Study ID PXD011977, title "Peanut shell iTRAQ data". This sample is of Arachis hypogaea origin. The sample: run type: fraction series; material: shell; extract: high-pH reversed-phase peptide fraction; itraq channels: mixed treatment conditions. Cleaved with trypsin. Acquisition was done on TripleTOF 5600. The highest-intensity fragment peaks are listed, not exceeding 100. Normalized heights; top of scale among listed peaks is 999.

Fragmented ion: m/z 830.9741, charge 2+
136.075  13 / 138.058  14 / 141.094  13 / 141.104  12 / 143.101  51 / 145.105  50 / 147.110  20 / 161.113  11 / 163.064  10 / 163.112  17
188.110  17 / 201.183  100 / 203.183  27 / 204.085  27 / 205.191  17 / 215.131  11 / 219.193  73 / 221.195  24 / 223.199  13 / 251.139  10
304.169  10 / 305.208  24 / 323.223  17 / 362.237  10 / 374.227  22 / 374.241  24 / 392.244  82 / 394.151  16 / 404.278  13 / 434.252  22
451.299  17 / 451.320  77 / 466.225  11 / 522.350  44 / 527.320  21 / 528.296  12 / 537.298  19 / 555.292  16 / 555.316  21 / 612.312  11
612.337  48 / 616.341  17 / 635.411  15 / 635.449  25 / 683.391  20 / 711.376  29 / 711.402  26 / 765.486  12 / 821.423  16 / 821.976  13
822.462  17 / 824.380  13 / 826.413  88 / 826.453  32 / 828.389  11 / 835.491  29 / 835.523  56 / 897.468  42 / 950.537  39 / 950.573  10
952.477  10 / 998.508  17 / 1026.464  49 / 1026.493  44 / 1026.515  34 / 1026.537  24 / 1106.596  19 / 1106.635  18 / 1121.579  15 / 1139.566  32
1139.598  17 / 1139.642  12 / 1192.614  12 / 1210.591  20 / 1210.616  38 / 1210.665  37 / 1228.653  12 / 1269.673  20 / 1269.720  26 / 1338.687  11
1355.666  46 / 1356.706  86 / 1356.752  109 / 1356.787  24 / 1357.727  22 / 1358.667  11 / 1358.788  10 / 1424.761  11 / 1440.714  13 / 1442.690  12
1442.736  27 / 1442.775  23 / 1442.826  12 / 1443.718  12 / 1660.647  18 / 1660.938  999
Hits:
* [+304.2054]-SYGVDAEIAK[+304.2054] 0.99
PTMs: an iTRAQ 8-plex tag on the N-terminus and an iTRAQ 8-plex tag on K10
Chemical formula: C60[13C]14H121N17[15N]2O23
Explained intensity: 51%
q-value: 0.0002
Identified fragments:
m/z 1660.938: p+
m/z 826.413: b5+
m/z 392.244: b1+
m/z 451.320: y1+
m/z 835.523: y5+
m/z 612.337: b3+
m/z 522.350: y2+
m/z 897.468: b6+
m/z 950.537: y6+
m/z 1210.616: b9+
m/z 1026.515: b7+
m/z 1269.720: y9+
m/z 711.402: b4+
m/z 635.449: y3+
m/z 527.320: a2+
m/z 555.316: b2+
m/z 537.298: b2-H2O+
m/z 1106.635: y8+
m/z 822.462: p-NH3++
m/z 1139.598: b8+
m/z 1121.579: b8-H2O+
m/z 136.075: imm Y
m/z 821.976: p-H2O++
m/z 1192.614: b9-H2O+